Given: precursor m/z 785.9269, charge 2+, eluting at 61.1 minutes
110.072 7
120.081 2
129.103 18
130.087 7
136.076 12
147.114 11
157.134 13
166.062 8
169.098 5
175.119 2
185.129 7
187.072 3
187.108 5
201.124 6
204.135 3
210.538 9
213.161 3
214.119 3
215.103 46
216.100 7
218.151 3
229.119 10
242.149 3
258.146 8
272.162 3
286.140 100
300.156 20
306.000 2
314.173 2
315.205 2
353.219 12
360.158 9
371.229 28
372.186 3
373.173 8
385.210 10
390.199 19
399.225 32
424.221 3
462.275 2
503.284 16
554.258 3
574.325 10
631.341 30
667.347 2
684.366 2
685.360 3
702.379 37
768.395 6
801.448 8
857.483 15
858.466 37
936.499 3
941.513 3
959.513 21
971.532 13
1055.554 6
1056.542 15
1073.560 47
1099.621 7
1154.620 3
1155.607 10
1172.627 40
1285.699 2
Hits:
1. VDAIVNTGVAGALNEK (very strong, 99%)
Mods: none
Calculated monoisotopic mass: 1569.8362 Da
Matched intensity: 79%
Backbone bonds with an ion: 13 of 15
From protein: adenosylhomocysteine nucleosidase (mtnN, Q182U5)
Neutral mass: 1569.839 Da
Residues the ladder does not order: V1-D2, N14-E15
Peak identities:
* 147.114 = y1
* 390.199 = y3
* 503.284 = y4
* 574.325 = y5
* 631.341 = y6
* 702.379 = y7
* 801.448 = y8
* 858.466 = y9
* 959.513 = y10
* 1073.560 = y11
* 1172.627 = y12
* 215.103 = b2
* 286.140 = b3
* 399.225 = b4
* 129.103 = y1-H2O
* 130.087 = y1-NH3
* 372.186 = y3-H2O
* 373.173 = y3-NH3
* 684.366 = y7-H2O
* 941.513 = y10-H2O
* 1055.554 = y11-H2O
* 1056.542 = y11-NH3
* 1154.620 = y12-H2O
* 1155.607 = y12-NH3
* 187.108 = a2
* 258.146 = a3
* 371.229 = a4
* 157.134 = int AI-CO
* 185.129 = int AI
* 187.072 = int DA
* 213.161 = int IV
* 214.119 = int VN
* 216.100 = int NT
* 242.149 = int GAL
* 300.156 = int DAI

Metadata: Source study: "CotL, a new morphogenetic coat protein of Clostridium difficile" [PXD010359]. The sample analysed here came from Clostridioides difficile 630. The sample: strain: 630; material: spores; extract: total spore proteins, urea 8 M. Enzymatic digestion was performed using trypsin. Instrument and fragmentation method: Q Exactive HF, HCD.